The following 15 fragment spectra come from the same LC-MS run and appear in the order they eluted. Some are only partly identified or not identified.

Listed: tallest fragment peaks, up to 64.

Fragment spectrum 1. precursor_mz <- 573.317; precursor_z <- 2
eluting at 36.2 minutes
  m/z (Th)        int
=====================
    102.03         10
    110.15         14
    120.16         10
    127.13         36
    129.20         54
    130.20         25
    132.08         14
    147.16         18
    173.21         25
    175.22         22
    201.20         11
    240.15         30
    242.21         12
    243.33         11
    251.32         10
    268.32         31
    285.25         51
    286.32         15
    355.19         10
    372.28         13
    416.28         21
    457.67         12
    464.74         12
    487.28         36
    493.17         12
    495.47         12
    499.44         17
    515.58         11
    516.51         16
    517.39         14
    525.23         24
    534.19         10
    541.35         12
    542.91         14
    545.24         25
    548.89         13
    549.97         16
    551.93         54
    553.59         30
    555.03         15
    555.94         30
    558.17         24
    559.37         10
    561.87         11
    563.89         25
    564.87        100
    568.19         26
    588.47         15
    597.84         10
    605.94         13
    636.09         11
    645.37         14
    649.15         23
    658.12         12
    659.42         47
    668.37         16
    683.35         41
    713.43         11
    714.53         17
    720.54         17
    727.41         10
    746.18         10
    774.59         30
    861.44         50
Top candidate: LK[Carbamyl]SDTAAAAVR
Confidence: probable, 90%
Competing matches: n/a
Molecular formula: C47H84N16O17
Calculated monoisotopic mass: 1144.6200 Da
Intensity explained: 20%
Bonds covered: 6 of 10
From protein: Ubiquitin-like modifier-activating enzyme 1 (Uba1, Q02053)
Order not fixed by the main ion series: L1-K2, A8-V10
Fragment assignments: 175.22 y1 | 416.28 y4 | 659.42 y7 | 861.44 y9 | 285.25 b2 | 372.28 b3 | 588.47 b5 | 541.35 y6-17 | 355.19 b3-17 | 487.28 y5 or b4

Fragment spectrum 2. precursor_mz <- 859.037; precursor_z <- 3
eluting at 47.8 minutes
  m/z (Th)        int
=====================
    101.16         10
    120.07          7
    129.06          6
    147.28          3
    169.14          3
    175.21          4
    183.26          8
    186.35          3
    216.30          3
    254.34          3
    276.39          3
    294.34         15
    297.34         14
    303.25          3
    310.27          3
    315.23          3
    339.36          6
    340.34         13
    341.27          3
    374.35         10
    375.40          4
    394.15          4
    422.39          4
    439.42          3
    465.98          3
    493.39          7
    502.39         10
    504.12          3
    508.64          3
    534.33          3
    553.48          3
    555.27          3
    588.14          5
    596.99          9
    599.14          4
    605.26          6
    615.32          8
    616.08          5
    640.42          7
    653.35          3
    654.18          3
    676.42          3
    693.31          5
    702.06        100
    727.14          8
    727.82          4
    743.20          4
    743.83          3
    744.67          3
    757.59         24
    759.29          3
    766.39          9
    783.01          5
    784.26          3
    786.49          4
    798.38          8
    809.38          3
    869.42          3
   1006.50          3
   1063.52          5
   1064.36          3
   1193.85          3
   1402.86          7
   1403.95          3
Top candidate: RPSPDDDLTDEDNDDMQLQAQR with an M+1 precursor
Confidence: uncertain, 60%
Competing matches: RPSPDDDLTDEDN[Deamidated]DDMQLQAQR (outside chance, 10%); RPSPDDDLTDEDNDDMQ[Deamidated]LQAQR (outside chance, 10%); other (outside chance, 20%)
Fragment assignments, assuming the first: 175.21 y1 | 303.25 y2 | 374.35 y3 | 502.39 y4 | 615.32 y5 | 254.34 b2 | 553.48 b5 | 766.39 b7-17

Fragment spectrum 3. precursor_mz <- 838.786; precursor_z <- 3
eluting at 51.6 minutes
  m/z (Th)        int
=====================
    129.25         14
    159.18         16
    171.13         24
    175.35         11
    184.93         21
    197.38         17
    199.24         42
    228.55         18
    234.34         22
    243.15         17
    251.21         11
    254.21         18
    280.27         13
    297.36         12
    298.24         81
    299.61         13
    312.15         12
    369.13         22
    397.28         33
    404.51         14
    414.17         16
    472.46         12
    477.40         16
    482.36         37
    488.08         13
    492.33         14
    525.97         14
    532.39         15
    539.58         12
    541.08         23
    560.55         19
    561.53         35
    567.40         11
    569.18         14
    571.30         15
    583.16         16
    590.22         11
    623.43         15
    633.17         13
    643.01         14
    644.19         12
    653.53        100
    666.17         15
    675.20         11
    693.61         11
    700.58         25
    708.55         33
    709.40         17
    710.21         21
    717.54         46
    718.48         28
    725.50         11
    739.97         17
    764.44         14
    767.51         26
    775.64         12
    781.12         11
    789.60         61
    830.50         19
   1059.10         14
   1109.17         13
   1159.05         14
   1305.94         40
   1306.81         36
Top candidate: TPVVQNAASIVQPSPAHVGQQGLSK with an M+1 precursor
Confidence: favoured, 70%
Competing matches: TPVVQNAASIVQ[Deamidated]PSPAHVGQQGLSK (outside chance, 10%); other (outside chance, 20%)
Deamidation and a 13C precursor both add about 1 Da.
Fragment assignments, assuming the first: 234.34 y2 | 404.51 y4 | 532.39 y5 | 717.54 y7 | 477.40 y9^2 | 561.53 y11^2 | 1059.10 y21^2 | 199.24 b2 | 298.24 b3 | 397.28 b4 | 781.12 b16^2 | 129.25 y1-18 | 708.55 y14-18^2 | 280.27 b3-18 | 764.44 b8-17 | 171.13 a2 | 653.53 y13^2 or b13^2 | 700.58 y7-17 or y21-18^3 | 1305.94 b13 or y13 | 718.48 y7 isotope

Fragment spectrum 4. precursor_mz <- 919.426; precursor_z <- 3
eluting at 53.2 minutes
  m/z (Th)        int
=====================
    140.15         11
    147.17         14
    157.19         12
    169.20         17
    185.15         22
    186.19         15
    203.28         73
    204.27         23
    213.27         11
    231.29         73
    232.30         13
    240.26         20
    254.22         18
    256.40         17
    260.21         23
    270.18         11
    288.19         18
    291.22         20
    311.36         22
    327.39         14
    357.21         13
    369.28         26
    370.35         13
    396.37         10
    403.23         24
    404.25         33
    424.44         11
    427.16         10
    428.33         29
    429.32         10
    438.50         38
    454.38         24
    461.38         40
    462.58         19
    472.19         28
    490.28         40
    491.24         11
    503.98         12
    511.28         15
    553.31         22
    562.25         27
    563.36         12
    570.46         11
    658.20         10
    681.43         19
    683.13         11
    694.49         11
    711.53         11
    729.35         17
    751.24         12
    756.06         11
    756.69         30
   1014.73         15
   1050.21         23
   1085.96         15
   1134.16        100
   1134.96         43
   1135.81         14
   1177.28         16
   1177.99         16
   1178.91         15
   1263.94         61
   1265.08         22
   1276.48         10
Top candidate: TEGDSPAAALSPQMHQEPVQ[Deamidated]QDFSGK
Confidence: favoured, 75%
Competing matches: TEGDSPAAALSPQMHQEPVQQ[Deamidated]DFSGK (outside chance, 10%); TEGDSPAAALSPQMHQEPVQQDFSGK with an M+1 precursor (outside chance, 5%)
From protein: Ankyrin-2 (Ank2, Q8C8R3)
Fragment assignments, assuming the first: 147.17 y1 | 291.22 y3 | 438.50 y4 | 553.31 y5 | 681.43 y6 | 503.98 y9^2 | 1014.73 y18^2 | 1050.21 y19^2 | 1085.96 y20^2 | 1134.16 y21^2 | 756.69 y21^3 | 1177.99 y22^2 | 1263.94 y24^2 | 231.29 b2 | 288.19 b3 | 403.23 b4 | 490.28 b5 | 658.20 b7 | 729.35 b8 | 213.27 b2-18 | 270.18 b3-18 | 472.19 b5-18 | 203.28 a2 | 260.21 a3 | 491.24 b5 isotope

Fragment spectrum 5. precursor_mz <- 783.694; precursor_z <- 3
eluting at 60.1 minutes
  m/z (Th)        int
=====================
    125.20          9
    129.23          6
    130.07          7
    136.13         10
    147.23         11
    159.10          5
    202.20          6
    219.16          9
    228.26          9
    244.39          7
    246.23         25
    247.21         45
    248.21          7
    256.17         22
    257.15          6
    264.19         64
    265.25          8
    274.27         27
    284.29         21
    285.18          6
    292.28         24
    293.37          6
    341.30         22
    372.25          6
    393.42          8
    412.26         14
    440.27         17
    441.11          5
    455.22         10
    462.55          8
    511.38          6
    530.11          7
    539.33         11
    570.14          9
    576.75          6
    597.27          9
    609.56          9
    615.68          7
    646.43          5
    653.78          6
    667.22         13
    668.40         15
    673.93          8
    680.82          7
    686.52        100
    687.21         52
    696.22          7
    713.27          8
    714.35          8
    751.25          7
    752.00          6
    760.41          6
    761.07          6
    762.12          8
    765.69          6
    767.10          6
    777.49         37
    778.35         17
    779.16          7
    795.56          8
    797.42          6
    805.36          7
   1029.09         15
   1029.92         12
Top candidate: QYPWGVVQVEN[Deamidated]ENHC[Carbamidomethyl]DFVK
Confidence: outside chance, 30%
Competing matches: QYPWGVVQVENENHC[Carbamidomethyl]DFVK with an M+1 precursor (outside chance, 25%); QYPWGVVQVENEN[Deamidated]HC[Carbamidomethyl]DFVK (outside chance, 25%); QYPWGVVQ[Deamidated]VENENHC[Carbamidomethyl]DFVK (outside chance, 15%)
Fragment assignments, assuming the first: 147.23 y1 | 246.23 y2 | 393.42 y3 | 668.40 y5 | 805.36 y6 | 760.41 y12^2 | 292.28 b2 | 129.23 y1-18 | 228.26 y2-18 | 274.27 b2-18 | 372.25 b3-17 | 714.35 b6-17 | 264.19 a2 | 136.13 Y immonium | 159.10 W immonium

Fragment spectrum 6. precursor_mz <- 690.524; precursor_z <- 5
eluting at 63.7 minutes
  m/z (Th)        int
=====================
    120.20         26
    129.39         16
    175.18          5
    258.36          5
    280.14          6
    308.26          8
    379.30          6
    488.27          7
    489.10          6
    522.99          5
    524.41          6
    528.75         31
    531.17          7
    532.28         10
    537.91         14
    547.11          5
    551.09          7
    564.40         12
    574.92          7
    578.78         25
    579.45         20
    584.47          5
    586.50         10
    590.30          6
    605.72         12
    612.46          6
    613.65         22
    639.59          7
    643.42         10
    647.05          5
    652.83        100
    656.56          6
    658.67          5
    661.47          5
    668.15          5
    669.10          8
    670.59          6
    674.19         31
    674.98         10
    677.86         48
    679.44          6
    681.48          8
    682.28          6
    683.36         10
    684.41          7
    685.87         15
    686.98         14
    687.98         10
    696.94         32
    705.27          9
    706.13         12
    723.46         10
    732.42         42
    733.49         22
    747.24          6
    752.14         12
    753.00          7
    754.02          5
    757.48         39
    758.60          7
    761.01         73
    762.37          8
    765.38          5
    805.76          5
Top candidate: EGSSHNWQHITDQIGM[Oxidation]FC[Carbamidomethyl]FTGLKPEQVER with an M+1 precursor
Confidence: probable, 85%
Competing matches: other (outside chance, 15%)
Molecular formula: C149H223N43O48S2
Calculated monoisotopic mass: 3446.5772 Da
Intensity explained: 49%
Bonds covered: 13 of 28
From protein: Aspartate aminotransferase, mitochondrial (Got2, P05202)
Order not fixed by the main ion series: E1-H9, I10-D12, G21-K23, P24-E25, Q26-E28
Fragment assignments: 175.18 y1 | 531.17 y4 | 757.48 y6 | 528.75 y9^2 | 578.78 y10^2 | 652.83 y11^2 | 732.42 y12^2 | 605.72 y15^3 | 532.28 b9^2 | 696.94 b12^2 | 761.01 b13^2 | 564.40 b15^3 | 613.65 b16^3 | 120.20 F immonium | 758.60 y6 isotope

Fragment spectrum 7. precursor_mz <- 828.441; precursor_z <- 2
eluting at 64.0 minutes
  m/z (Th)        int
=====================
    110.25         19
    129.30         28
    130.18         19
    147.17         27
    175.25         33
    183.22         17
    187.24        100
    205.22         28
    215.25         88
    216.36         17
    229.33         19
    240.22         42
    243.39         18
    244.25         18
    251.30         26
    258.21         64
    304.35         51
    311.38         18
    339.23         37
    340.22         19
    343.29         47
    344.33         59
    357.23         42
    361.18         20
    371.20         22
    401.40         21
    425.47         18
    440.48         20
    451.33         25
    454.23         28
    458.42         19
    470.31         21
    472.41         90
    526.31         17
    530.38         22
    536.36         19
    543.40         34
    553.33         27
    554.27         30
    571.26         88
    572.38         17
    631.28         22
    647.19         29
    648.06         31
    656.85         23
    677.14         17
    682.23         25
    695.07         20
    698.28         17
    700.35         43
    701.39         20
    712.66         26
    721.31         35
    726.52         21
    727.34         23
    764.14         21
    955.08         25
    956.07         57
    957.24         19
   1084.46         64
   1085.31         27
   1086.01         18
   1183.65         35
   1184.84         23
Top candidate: TLEQVEPLN[Deamidated]TEILR
Confidence: probable, 90%
Competing matches: n/a
Molecular formula: C72H122N18O26
Calculated monoisotopic mass: 1654.8778 Da
Intensity explained: 36%
Bonds covered: 9 of 13
From protein: ABC-type organic anion transporter ABCA8B (Abca8b, Q8K440)
Order not fixed by the main ion series: T1-L2, P7-N9
Fragment assignments: 175.25 y1 | 401.40 y3 | 530.38 y4 | 631.28 y5 | 215.25 b2 | 344.33 b3 | 472.41 b4 | 571.26 b5 | 700.35 b6 | 454.23 b4-18 | 553.33 b5-18 | 554.27 b5-17 | 187.24 a2 | 543.40 y9^2 or a5 | 572.38 b5 isotope | 701.39 b6 isotope

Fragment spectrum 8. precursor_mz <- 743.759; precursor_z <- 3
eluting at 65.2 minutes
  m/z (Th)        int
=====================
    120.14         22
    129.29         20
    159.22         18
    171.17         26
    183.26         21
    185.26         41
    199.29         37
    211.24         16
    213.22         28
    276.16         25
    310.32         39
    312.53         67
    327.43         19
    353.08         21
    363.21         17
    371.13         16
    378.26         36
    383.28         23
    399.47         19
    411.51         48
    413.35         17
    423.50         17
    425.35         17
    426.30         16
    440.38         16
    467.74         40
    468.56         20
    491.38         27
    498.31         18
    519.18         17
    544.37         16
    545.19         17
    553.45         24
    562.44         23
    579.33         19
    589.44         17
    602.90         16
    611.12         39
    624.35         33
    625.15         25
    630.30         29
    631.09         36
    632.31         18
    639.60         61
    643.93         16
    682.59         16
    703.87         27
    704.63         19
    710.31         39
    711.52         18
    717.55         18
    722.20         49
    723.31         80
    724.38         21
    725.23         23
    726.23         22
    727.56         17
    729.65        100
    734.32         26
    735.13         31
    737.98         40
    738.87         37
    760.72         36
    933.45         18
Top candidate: TPLVSVLLEGPPHSGK[Carbamyl]TALAAK
Confidence: outside chance, 25%
Competing matches: TPLVSVLLEGPPHSGKTALAAK[Carbamyl] (outside chance, 10%); other (favoured, 65%)
Same sequence; the site is what is uncertain.
Fragment assignments, assuming the first: 562.44 y11^2 | 611.12 y12^2 | 639.60 y13^2 | 760.72 y15^2 | 199.29 b2 | 312.53 b3 | 411.51 b4 | 498.31 b5 | 129.29 y1-18 | 727.56 y7-18 | 734.32 b15-18^2 | 545.19 b11-18^2 or y16^3 | 737.98 p-18^3

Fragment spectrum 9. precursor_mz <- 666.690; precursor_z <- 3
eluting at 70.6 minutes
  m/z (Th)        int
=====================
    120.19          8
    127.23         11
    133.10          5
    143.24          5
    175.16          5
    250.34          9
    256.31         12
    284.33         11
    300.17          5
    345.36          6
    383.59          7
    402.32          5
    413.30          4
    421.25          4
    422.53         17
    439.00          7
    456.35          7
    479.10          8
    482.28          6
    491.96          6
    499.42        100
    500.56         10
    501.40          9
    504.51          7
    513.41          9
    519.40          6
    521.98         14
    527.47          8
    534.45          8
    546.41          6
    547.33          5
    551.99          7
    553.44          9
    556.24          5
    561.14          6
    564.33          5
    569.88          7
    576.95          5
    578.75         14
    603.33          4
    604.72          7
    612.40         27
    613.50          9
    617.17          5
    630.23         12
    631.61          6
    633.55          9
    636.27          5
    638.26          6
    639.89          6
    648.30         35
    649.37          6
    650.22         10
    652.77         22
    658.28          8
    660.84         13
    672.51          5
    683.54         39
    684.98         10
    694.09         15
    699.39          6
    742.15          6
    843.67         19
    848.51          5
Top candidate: SLHTLFGDK[Carbamyl]LC[Carbamidomethyl]AIPNLR
Confidence: probable, 90%
Competing matches: n/a
Molecular formula: C88H144N26O25S
Calculated monoisotopic mass: 1997.0517 Da
Intensity explained: 49%
Bonds covered: 8 of 16
From protein: Albumin (Alb, P07724)
Order not fixed by the main ion series: S1-F6, G7-K9, N15-L16
Fragment assignments: 175.16 y1 | 402.32 y3 | 499.42 y4 | 250.34 y4^2 | 612.40 y5 | 683.54 y6 | 843.67 y7 | 422.53 y7^2 | 479.10 y8^2 | 699.39 b6 | 521.98 b9^2 | 578.75 b10^2 | 694.09 b12^2 | 534.45 b5-18 | 684.98 b12-18^2 | 660.84 p-18^3 | 120.19 F immonium | 500.56 y4 isotope | 613.50 y5 isotope

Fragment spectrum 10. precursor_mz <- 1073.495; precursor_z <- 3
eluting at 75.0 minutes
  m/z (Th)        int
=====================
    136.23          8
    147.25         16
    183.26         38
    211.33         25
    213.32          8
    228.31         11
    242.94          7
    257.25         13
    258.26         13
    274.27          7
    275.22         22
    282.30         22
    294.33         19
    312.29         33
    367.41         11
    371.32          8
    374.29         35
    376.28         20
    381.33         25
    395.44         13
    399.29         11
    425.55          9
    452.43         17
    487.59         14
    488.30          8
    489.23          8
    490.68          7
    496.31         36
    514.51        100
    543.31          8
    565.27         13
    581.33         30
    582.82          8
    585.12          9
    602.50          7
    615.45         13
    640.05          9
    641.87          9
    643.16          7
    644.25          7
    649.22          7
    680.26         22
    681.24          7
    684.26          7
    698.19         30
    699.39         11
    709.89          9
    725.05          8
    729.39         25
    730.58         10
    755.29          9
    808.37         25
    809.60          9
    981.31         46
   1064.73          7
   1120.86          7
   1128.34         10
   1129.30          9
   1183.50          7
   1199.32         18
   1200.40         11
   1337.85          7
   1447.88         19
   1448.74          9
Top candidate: YMN[Deamidated]C[Carbamidomethyl]GQTC[Carbamidomethyl]IAPDYILC[Carbamidomethyl]EASLQNQIVQK
Confidence: uncertain, 40%
Competing matches: YMNC[Carbamidomethyl]GQ[Deamidated]TC[Carbamidomethyl]IAPDYILC[Carbamidomethyl]EASLQNQIVQK (outside chance, 30%); YMNC[Carbamidomethyl]GQTC[Carbamidomethyl]IAPDYILC[Carbamidomethyl]EASLQ[Deamidated]NQIVQK (outside chance, 10%); other (outside chance, 20%)
Same sequence; the site is what is uncertain.
Fragment assignments, assuming the first: 147.25 y1 | 275.22 y2 | 374.29 y3 | 487.59 y4 | 615.45 y5 | 729.39 y6 | 755.29 b6 | 981.31 b16^2 | 257.25 y2-18 | 258.26 y2-17 | 1183.50 b10-17 | 565.27 b9^2 or y10^2 | 730.58 y6 isotope

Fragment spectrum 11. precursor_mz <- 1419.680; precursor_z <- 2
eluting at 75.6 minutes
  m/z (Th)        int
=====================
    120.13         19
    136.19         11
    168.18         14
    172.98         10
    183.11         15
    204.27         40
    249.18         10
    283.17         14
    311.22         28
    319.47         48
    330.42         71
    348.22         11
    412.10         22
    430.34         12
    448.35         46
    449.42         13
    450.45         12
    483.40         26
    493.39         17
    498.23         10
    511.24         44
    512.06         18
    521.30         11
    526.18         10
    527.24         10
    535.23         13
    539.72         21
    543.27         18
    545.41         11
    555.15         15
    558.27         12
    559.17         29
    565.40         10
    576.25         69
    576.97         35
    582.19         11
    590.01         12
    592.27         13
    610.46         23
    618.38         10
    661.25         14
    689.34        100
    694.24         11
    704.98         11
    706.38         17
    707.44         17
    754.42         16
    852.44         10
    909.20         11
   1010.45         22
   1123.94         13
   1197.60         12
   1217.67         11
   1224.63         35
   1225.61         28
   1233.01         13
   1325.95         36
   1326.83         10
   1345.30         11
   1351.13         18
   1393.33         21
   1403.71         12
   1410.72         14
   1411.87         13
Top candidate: VTFYVNENGQC[Carbamidomethyl]SLTTITGYLQEDGK with an M+1 precursor
Confidence: favoured, 80%
Competing matches: VTFYVNEN[Deamidated]GQC[Carbamidomethyl]SLTTITGYLQEDGK (outside chance, 15%)
Deamidation and a 13C precursor both add about 1 Da.
From protein: Odorant-binding protein 1a (Obp1a, Q9D3H2)
Fragment assignments, assuming the first: 204.27 y2 | 319.47 y3 | 448.35 y4 | 576.25 y5 | 689.34 y6 | 852.44 y7 | 1010.45 y9 | 1224.63 y11 | 1325.95 y12 | 348.22 b3 | 511.24 b4 | 610.46 b5 | 430.34 y4-18 | 558.27 y5-18 | 183.11 b2-18 | 330.42 b3-18 | 493.39 b4-18 | 592.27 b5-18 | 706.38 b6-18 | 707.44 b6-17 | 483.40 a4 | 120.13 F immonium | 136.19 Y immonium | 449.42 y4 isotope | 512.06 b4 isotope | 1225.61 y11 isotope | 1326.83 y12 isotope

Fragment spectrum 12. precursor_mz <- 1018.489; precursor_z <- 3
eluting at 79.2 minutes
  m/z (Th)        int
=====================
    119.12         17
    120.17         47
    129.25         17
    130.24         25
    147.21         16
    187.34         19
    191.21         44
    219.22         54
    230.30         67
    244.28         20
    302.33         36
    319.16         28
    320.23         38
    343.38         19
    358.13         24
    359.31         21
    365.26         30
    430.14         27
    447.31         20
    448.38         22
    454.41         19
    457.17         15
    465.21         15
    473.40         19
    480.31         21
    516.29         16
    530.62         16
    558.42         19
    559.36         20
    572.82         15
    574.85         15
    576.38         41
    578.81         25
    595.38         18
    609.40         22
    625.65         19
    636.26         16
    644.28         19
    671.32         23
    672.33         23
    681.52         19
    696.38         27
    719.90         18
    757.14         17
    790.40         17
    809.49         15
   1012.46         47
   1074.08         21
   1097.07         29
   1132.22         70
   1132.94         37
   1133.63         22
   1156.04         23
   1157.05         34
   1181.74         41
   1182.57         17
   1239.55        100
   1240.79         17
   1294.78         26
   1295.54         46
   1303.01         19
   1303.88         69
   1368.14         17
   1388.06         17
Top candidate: AFTQQDVATFSELTGDANPLHLSEDFAK with an M+1 precursor
Confidence: favoured, 70%
Competing matches: AFTQQDVATFSELTGDAN[Deamidated]PLHLSEDFAK (outside chance, 15%); other (outside chance, 15%)
Deamidation and a 13C precursor both add about 1 Da.
From protein: Hydroxyacyl-thioester dehydratase type 2 (Rpp14, J3QMX0)
Fragment assignments, assuming the first: 147.21 y1 | 365.26 y3 | 480.31 y4 | 609.40 y5 | 696.38 y6 | 809.49 y7 | 530.62 y9^2 | 1132.22 y21^2 | 1181.74 y22^2 | 1239.55 y23^2 | 219.22 b2 | 320.23 b3 | 448.38 b4 | 576.38 b5 | 790.40 b7 | 129.25 y1-18 | 130.24 y1-17 | 558.42 b5-18 | 559.36 b5-17 | 191.21 a2 | 1012.46 p-18^3 | 120.17 F immonium

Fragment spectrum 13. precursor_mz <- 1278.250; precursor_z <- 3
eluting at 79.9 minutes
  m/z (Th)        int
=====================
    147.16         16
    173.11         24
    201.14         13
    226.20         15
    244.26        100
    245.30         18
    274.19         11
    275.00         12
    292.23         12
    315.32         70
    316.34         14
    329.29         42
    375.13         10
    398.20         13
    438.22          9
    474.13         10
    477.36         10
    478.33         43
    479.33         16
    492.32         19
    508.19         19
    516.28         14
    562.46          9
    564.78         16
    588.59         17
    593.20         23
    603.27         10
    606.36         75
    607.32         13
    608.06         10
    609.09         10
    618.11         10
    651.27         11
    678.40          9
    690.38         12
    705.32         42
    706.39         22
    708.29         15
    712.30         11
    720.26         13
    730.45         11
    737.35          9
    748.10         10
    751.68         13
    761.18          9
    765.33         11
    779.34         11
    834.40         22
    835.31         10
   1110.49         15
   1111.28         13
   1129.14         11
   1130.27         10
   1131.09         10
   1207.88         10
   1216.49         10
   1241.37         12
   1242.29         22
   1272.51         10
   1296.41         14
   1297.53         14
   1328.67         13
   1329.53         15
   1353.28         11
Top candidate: SIQYTDAGEYIC[Carbamidomethyl]TASNTIGQDSQSMYLEVQYAPK with an M+1 precursor
Confidence: uncertain, 50%
Competing matches: SIQYTDAGEYIC[Carbamidomethyl]TASN[Deamidated]TIGQDSQSMYLEVQYAPK (outside chance, 10%); SIQYTDAGEYIC[Carbamidomethyl]TASNTIGQ[Deamidated]DSQSMYLEVQYAPK (outside chance, 10%); SIQYTDAGEYIC[Carbamidomethyl]TASNTIGQDSQSMYLEVQ[Deamidated]YAPK (outside chance, 5%); other (outside chance, 25%)
Fragment assignments, assuming the first: 147.16 y1 | 244.26 y2 | 315.32 y3 | 478.33 y4 | 606.36 y5 | 705.32 y6 | 834.40 y7 | 1328.67 y11 | 1216.49 y22^2 | 201.14 b2 | 329.29 b3 | 492.32 b4 | 593.20 b5 | 708.29 b6 | 779.34 b7 | 226.20 y2-18 | 690.38 b6-18 | 173.11 a2 | 1110.49 y9 or b10-18 | 1296.41 y23^2 or b24^2 | 479.33 y4 isotope | 607.32 y5 isotope | 706.39 y6 isotope | 835.31 y7 isotope

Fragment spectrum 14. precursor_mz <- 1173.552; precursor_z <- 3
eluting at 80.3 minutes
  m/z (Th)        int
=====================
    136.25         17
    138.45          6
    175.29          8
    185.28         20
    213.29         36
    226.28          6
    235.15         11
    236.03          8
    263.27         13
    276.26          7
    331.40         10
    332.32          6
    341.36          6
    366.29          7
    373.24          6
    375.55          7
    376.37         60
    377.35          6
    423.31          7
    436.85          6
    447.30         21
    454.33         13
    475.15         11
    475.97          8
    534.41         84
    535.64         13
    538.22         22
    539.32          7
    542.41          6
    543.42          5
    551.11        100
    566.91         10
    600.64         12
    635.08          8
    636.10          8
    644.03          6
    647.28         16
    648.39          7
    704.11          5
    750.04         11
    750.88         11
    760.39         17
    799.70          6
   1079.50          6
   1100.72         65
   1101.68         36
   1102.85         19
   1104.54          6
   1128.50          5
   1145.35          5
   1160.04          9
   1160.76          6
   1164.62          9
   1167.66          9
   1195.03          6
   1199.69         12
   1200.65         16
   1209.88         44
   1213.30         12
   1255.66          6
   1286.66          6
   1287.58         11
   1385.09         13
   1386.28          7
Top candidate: LVYVC[Carbamidomethyl]DPVM[Oxidation]GDKWN[Deamidated]GEGSMYVPQDLLPVYR with an M+1 precursor
Confidence: favoured, 80%
Competing matches: LVYVC[Carbamidomethyl]DPVM[Oxidation]GDKWNGEGSMYVPQ[Deamidated]DLLPVYR with an M+1 precursor (outside chance, 5%)
From protein: Pyridoxal kinase (Pdxk, Q8K183)
Fragment assignments, assuming the first: 175.29 y1 | 534.41 y4 | 647.28 y5 | 760.39 y6 | 1100.72 y9 | 551.11 y9^2 | 1199.69 y10 | 600.64 y10^2 | 1213.30 y21^2 | 1286.66 y22^2 | 1385.09 y24^2 | 213.29 b2 | 376.37 b3 | 475.15 b4 | 1160.04 b20^2 | 1209.88 b21^2 | 1200.65 b21-18^2 | 185.28 a2 | 447.30 a4 | 1167.66 p-18^3 | 136.25 Y immonium | 377.35 b3 isotope | 648.39 y5 isotope | 1101.68 y9 isotope

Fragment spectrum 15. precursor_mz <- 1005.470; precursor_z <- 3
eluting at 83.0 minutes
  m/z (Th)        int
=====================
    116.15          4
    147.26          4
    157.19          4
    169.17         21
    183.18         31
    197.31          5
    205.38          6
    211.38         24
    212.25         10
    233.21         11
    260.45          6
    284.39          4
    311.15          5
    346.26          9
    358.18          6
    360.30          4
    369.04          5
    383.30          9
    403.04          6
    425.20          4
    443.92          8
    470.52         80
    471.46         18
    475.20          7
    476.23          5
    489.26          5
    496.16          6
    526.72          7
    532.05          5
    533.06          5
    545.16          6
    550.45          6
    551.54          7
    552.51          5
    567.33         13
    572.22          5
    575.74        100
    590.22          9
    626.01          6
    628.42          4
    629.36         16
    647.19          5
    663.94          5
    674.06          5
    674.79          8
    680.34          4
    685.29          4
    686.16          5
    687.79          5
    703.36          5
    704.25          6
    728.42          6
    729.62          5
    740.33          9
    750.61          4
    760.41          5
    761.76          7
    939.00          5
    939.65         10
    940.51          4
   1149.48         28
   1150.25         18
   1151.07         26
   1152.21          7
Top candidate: TMLEDLGM[Oxidation]DDEGDDDPVPLPNVNAAILK with an M+1 precursor
Confidence: uncertain, 45%
Competing matches: TMLEDLGM[Oxidation]DDEGDDDPVPLPN[Deamidated]VNAAILK (uncertain, 40%); other (outside chance, 15%)
Deamidation and a 13C precursor both add about 1 Da.
From protein: S-phase kinase-associated protein 1 (Skp1, Q9WTX5)
Fragment assignments, assuming the first: 147.26 y1 | 629.36 y6 | 728.42 y7 | 939.65 y9 | 470.52 y9^2 | 1149.48 y11 | 575.74 y11^2 | 939.00 y18^2 | 233.21 b2 | 346.26 b3 | 475.20 b4 | 590.22 b5 | 703.36 b6 | 760.41 b7 | 572.22 b5-18 | 685.29 b6-18 | 940.51 y9 isotope

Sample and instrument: Sample origin: Mus musculus. Sample details: material: retina; genotype: RhoP23H/WT heterozygous; health: retinitis pigmentosa model (autosomal dominant). Proteins were digested with trypsin. These are HCD spectra acquired on Orbitrap Fusion Lumos. Fragment m/z values are accurate only to about 0.5.